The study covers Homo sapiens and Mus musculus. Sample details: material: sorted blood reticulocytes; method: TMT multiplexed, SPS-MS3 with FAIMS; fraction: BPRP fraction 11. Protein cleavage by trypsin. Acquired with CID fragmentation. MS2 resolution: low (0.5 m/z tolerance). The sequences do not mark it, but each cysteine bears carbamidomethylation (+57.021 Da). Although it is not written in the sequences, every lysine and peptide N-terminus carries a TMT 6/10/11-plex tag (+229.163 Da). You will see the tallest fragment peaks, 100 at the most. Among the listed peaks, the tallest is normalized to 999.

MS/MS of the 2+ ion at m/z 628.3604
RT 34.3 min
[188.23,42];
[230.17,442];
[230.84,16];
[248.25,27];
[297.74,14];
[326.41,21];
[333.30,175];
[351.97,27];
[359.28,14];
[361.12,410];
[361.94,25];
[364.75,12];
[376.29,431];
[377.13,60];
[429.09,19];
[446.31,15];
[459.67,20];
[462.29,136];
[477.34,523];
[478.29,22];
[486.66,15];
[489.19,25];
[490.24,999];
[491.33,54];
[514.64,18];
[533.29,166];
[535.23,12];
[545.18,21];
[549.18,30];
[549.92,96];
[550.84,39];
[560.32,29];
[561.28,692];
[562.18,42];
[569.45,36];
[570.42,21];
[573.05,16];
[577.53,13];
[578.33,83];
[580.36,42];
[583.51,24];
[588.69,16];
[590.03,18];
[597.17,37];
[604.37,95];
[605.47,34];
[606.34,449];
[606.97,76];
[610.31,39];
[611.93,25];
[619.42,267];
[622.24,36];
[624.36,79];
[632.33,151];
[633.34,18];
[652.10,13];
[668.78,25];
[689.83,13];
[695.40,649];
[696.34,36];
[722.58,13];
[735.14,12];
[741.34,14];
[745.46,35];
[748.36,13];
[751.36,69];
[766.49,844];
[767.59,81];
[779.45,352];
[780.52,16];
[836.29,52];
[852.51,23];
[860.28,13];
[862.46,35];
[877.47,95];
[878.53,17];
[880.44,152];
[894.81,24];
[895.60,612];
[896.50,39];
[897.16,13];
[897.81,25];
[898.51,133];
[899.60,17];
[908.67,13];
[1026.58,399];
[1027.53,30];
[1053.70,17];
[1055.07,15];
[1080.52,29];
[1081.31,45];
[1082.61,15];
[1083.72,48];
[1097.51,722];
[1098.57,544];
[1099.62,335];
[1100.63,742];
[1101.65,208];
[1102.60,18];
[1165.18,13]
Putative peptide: MEAAFTK
Chance of being right: 0.99
Other possibilities: nothing close
PTMs: only the fixed ones; Calculated monoisotopic mass: 1254.7048 Da; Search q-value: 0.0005; Observed mass: 1254.706 Da
Identified fragments: 376.29 = y1 | 477.34 = y2 | 624.36 = y3 | 695.40 = y4 | 766.49 = y5 | 895.60 = y6 | 361.12 = b1 | 490.24 = b2 | 561.28 = b3 | 632.33 = b4 | 779.45 = b5 | 880.44 = b6 | 877.47 = y6-H2O | 862.46 = b6-H2O | 333.30 = a1 | 462.29 = a2 | 533.29 = a3 | 604.37 = a4 | 852.51 = a6 | 619.42 = p-H2O 2+ | 361.94 = b1 isotope | 377.13 = y1 isotope | 478.29 = y2 isotope | 491.33 = b2 isotope | 562.18 = b3 isotope | 633.34 = b4 isotope | 696.34 = y4 isotope | 767.59 = y5 isotope | 780.52 = b5 isotope | 896.50 = y6 isotope